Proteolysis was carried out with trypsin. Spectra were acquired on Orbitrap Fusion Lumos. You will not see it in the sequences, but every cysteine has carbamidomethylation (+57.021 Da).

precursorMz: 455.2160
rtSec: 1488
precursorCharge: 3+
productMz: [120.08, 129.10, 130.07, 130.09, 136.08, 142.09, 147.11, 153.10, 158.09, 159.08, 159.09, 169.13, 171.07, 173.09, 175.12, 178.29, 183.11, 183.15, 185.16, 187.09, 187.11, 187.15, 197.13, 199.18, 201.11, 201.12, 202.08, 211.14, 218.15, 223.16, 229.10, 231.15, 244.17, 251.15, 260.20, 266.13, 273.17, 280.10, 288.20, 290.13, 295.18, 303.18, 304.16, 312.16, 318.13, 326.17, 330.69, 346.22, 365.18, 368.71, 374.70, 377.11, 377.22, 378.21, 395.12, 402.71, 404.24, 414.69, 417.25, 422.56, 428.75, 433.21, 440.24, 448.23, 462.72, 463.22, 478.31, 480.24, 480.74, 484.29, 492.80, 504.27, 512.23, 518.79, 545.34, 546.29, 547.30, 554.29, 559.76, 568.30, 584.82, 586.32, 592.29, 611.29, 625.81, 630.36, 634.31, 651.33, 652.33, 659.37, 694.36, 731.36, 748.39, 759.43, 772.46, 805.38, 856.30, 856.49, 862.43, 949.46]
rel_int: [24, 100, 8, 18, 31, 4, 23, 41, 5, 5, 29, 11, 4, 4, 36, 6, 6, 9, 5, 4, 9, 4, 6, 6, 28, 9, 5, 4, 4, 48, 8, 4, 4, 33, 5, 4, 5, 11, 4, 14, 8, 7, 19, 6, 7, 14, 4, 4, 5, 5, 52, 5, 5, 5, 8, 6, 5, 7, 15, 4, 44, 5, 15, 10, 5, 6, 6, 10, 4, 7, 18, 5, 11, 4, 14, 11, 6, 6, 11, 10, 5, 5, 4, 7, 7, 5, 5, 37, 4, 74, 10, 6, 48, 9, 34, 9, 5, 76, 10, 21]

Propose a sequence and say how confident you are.
PMWSNPPNHGAR [0.99]

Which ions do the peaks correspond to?
175.12: y1 | 303.18: y3 | 440.24: y4 | 554.29: y5 | 651.33: y6 | 326.17: y6^2+ | 748.39: y7 | 374.70: y7^2+ | 862.43: y8 | 949.46: y9 | 229.10: b2 | 158.09: y1-NH3 | 634.31: y6-NH3 | 731.36: y7-NH3 | 559.76: y10-NH3^2+ | 201.11: a2 | 266.13: int. HGA | 159.09: W immonium

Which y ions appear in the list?
y1, y3, y4, y5, y6, y7, y8 and y9.

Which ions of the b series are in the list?
b2.

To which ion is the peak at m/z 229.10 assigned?
The m/z 229.10 peak is b2, meaning the first 2 residues (PM), charge 1+.